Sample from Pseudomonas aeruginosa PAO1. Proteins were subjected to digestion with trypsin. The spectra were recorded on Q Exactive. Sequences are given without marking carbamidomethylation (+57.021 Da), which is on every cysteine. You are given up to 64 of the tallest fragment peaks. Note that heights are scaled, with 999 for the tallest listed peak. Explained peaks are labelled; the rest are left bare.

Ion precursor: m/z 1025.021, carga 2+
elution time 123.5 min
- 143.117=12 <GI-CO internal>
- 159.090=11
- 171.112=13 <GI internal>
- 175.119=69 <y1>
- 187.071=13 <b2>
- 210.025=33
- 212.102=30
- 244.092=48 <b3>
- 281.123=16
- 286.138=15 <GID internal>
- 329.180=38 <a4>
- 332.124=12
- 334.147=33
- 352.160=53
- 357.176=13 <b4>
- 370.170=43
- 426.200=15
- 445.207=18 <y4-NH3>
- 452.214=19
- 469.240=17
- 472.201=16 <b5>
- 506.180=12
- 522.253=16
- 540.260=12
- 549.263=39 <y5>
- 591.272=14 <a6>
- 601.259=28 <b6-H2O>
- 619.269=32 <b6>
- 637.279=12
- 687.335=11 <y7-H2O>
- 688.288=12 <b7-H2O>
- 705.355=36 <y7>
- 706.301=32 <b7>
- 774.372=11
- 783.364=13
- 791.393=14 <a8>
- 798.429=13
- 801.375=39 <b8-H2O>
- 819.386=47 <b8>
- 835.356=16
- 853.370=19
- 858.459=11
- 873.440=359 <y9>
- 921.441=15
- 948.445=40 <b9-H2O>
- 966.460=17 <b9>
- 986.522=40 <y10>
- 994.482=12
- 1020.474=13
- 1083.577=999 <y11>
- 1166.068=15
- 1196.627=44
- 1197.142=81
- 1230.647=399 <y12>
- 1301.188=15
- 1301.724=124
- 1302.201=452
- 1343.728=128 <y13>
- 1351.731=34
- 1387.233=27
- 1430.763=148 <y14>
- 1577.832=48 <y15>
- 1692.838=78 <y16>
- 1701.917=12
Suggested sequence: GEGIDFSLFPIPAGVSSAER [99%]
Molecular formula: C92H141N23O30
Monoisotopic mass: 2048.0215 Da
Share of listed intensity explained: 69%
Backbone bonds with an ion: 13 of 19
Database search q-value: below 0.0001
Source protein: Probable non-ribosomal peptide synthetase (PA2402, Q9I179)
Species: Pseudomonas aeruginosa
Measured neutral mass: 2048.027 Da
Order taken from the database: G1-E2, P12-A13, G14-V15, S16-E19